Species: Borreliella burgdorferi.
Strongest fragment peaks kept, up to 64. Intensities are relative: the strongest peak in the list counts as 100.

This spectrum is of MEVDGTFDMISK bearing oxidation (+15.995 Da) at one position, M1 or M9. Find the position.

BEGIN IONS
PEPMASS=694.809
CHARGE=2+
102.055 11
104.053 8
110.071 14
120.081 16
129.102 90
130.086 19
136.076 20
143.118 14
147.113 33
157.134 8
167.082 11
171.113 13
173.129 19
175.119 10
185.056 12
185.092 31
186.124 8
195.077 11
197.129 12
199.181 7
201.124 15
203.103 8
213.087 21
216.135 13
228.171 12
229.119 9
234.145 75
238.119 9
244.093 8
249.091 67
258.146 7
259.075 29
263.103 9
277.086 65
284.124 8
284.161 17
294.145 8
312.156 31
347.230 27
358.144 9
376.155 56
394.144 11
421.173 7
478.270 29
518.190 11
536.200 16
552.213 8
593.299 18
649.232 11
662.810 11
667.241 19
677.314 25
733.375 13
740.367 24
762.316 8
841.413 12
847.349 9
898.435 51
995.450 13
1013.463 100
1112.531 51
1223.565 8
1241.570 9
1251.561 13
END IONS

The position is M1, as in M(ox)EVDGTFDMISK. The fragment evidence, b2 at 277.086, b3 at 376.155 and y9 at 1013.463, agrees with M1 but not with M9.

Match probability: 0.99
What each peak is:
imm(E)	102.055
imm(M)	104.053
imm(F)	120.081
y1-H2O	129.102
y1-NH3	130.086
y1	147.113
int IS-CO	173.129
int IS	201.124
b2-CH4SO	213.087
y2-H2O	216.135
int EV	229.119
y2	234.145
a2	249.091
b2-H2O	259.075
int FD	263.103
b2	277.086
b3-CH4SO	312.156
y3	347.230
b3-H2O	358.144
b3	376.155
int FDM	394.144
int DGTF	421.173
y4	478.270
y5	593.299
parent-CH4SO^2	662.810
y6	740.367
y7	841.413
b8-CH4SO	847.349
y8	898.435
y9-H2O	995.450
y9	1013.463
y10	1112.531
y11-H2O	1223.565
y11	1241.570